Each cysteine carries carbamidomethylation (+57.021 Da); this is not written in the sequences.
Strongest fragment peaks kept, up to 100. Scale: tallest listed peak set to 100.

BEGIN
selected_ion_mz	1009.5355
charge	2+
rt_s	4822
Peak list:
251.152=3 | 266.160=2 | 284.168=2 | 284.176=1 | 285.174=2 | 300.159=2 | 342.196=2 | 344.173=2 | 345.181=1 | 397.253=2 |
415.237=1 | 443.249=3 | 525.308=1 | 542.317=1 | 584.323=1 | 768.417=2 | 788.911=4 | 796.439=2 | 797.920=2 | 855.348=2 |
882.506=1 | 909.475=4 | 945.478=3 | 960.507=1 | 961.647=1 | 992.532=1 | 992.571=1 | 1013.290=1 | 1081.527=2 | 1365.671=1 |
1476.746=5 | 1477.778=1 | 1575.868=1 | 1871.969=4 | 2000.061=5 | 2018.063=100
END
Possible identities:
#1 VTLEVIDTEHLEELLHK - 0.90
Theoretical neutral mass: 2017.0732 Da; Intensity explained: 73%; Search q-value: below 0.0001; From protein: Semaphorin 3A (SEMA3A, A0A3Q1MQE8); Residues: 721-737; Taxon: Bos taurus
Annotated peaks: 2018.063 [parent]; 1476.746 [y12]; 1871.969 [b16]; 909.475 [y15(2+)]; 443.249 [b4]; 266.160 [y2-18]; 768.417 [y6]; 397.253 [y3]; 284.176 [y2]; 542.317 [b5]; 1575.868 [y13]

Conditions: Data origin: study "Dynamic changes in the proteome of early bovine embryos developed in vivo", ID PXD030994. Biological source: Bos taurus. Conditions of this sample: strain: Holstein (donor dams); material: pooled embryos; setting: developed in vivo; time: 8-12 cell stage. enzyme=trypsin. MS/MS acquired on timsTOF Pro.